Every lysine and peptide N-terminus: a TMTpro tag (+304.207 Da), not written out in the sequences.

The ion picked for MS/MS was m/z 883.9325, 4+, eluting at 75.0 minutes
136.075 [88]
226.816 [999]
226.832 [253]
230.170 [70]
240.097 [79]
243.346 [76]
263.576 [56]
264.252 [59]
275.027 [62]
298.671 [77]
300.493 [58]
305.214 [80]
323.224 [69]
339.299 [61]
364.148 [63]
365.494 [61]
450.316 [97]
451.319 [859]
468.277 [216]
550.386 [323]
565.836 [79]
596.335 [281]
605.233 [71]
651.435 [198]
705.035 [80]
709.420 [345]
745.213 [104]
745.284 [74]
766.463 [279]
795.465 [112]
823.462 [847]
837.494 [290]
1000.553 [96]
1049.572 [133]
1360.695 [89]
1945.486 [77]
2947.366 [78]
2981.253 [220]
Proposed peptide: YQLNPQGM(+15.99)DTSNM(+15.99)DVFVQQYADTVK
Match confidence: highly likely, 90%
Also possible: n/a
Modified residues: oxidation on M8 and oxidation on M13; Elemental formula: C141[13C]14H240N34[15N]4O51S2; Mass error: -3.9 ppm; Share of listed intensity explained: 56%; Backbone bonds with an ion: 10 of 24; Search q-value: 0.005; Observed mass: 3531.701 Da; Stretches of unproven order: P5-Q19
Interpreted peaks:
  136.075 Imm-Y
  305.214 intact tag
  451.319 y1
  468.277 b1
  550.386 y2
  596.335 b2
  651.435 y3
  709.420 b3
  766.463 y4
  795.465 a4
  823.462 b4
  837.494 y5
  1000.553 y6

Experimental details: Digestion: trypsin. Mass spectrometer used: Orbitrap Fusion Lumos.